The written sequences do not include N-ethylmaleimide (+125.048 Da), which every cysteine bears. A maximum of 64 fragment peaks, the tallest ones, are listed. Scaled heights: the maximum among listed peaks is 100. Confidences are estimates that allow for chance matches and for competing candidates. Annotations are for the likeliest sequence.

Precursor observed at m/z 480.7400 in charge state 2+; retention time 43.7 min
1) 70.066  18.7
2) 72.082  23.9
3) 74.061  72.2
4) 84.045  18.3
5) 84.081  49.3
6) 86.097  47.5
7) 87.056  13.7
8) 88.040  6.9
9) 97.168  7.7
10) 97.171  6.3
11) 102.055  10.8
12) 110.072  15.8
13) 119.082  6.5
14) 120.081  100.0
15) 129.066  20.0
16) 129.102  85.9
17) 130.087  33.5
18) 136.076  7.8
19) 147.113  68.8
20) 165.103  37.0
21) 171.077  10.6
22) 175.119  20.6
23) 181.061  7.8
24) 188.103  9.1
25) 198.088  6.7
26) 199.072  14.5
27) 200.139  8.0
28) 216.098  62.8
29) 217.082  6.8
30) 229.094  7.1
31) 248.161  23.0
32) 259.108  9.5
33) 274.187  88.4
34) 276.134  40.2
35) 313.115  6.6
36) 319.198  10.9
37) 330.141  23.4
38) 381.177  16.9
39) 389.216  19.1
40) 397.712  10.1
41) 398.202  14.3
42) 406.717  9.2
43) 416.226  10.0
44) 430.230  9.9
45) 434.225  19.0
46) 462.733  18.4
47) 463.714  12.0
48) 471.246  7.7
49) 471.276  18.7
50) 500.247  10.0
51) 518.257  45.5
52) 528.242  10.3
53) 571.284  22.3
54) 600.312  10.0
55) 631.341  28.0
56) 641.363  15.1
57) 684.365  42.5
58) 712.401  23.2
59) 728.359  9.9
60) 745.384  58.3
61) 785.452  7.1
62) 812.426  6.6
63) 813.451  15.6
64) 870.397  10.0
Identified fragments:
mz,ion
175.119,y1 +R
274.187,y2 +V
389.216,y3 +D
518.257,y4 +E
631.341,y5 +I
745.384,y6 +N
216.098,b2 +TN
330.141,b3 +N
500.247,y4-H2O
728.359,y6-NH3
198.088,b2-H2O
199.072,b2-NH3
313.115,b3-NH3
74.061,a1
188.103,a2
72.082,imm. V
84.045,imm. E-H2O
86.097,imm. L/I
87.056,imm. N
88.040,imm. D
102.055,imm. E
Leading candidate: TNNIEDVR
Probability: 0.99
Modifications: none; Precursor mass error: -1.8 ppm; Matched intensity: 40%; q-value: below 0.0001; Observed mass: 959.465 Da

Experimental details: The sample material stems from Drosophila melanogaster. Conditions of this sample: strain: S2R+; material: cells; genotype: control knockdown (lacZ dsRNA). The protein sample was treated with trypsin for digestion. Data were collected with HCD fragmentation on Q Exactive Plus.